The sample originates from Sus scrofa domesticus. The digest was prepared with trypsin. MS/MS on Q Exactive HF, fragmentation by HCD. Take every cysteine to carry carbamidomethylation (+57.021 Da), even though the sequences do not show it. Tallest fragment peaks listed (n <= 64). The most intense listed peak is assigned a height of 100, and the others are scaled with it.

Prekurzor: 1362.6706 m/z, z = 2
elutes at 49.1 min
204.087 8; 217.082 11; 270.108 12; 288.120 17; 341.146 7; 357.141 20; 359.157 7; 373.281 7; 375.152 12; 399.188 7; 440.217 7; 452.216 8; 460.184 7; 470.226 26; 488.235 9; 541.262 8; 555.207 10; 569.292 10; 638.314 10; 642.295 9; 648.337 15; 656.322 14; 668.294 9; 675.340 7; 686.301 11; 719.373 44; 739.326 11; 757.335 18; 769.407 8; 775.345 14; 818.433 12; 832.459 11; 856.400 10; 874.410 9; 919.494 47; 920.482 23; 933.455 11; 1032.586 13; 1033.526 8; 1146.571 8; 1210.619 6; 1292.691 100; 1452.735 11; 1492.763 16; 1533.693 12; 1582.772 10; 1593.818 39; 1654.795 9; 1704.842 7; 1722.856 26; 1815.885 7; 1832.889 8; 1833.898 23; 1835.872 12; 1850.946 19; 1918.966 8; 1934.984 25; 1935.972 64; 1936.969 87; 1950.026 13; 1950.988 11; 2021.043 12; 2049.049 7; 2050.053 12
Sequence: ASESISEAVQETEAPYISIACDLIK, probability 0.99
Modified residues: only the fixed ones
Mass error: +2.0 ppm
Intensity explained: 57%
Backbone bonds with an ion: 16 of 24
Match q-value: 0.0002
Protein match: Reticulon (RTN4, A0A8D1UIZ3)
Protein positions: 687-711
Organism: Sus scrofa
Peak annotations: int(SE) = 217.082, b_3-H2O = 270.108, b_3 = 288.120, int(QET-H2O) = 341.146, b_4-H2O = 357.141, int(QET) = 359.157, y_3 = 373.281, b_4 = 375.152, int(TEAP) = 399.188, int(IACD) = 460.184, b_5-H2O = 470.226, b_5 = 488.235, y_5 = 648.337, b_7-H2O = 686.301, y_6 = 719.373, b_8-H2O = 757.335, b_8 = 775.345, y_7 = 832.459, b_9-H2O = 856.400, b_9 = 874.410, y_8 = 919.494, y_9 = 1032.586, y_22-NH3 2+ = 1210.619, y_11 = 1292.691, y_13 = 1492.763, y_14 = 1593.818, y_15-H2O = 1704.842, y_15 = 1722.856, y_16-H2O = 1832.889, y_16-NH3 = 1833.898, y_16 = 1850.946, y_17 = 1950.026, y_18 = 2021.043